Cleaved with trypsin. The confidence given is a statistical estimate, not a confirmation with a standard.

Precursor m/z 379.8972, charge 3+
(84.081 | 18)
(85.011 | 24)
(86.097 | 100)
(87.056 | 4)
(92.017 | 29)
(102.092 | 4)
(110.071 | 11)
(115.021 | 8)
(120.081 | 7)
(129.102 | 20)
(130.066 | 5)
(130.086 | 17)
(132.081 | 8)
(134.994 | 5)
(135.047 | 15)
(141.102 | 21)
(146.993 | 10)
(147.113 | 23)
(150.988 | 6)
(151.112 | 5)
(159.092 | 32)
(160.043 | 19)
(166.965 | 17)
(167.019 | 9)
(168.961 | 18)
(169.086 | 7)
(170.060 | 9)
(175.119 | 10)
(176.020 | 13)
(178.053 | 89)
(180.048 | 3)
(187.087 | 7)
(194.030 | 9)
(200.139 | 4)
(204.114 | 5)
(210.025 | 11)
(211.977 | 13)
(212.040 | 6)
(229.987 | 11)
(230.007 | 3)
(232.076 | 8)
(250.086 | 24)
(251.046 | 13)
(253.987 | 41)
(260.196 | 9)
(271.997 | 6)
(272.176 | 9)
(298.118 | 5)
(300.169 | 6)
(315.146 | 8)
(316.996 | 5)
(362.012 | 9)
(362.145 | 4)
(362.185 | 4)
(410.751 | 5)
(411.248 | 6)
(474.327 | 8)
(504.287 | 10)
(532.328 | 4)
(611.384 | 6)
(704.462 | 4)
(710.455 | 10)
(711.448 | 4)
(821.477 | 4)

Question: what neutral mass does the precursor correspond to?
1136.670 Da, the result of (m/z minus 1.00728) times 3.

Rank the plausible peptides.
LWQVHTLLK (very strong, 99%)

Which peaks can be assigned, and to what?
[(86.097, "Imm-L/I"), (159.092, "Imm-W"), (147.113, "y1"), (129.102, "y1-H2O"), (84.081, "Imm-K-NH3"), (130.086, "y1-NH3"), (110.071, "Imm-H"), (504.287, "y8-NH3++"), (710.455, "y6"), (260.196, "y2"), (272.176, "a2"), (474.327, "y4"), (611.384, "y5"), (300.169, "b2"), (411.248, "y7-NH3++"), (410.751, "y7-H2O++"), (821.477, "y7-NH3")]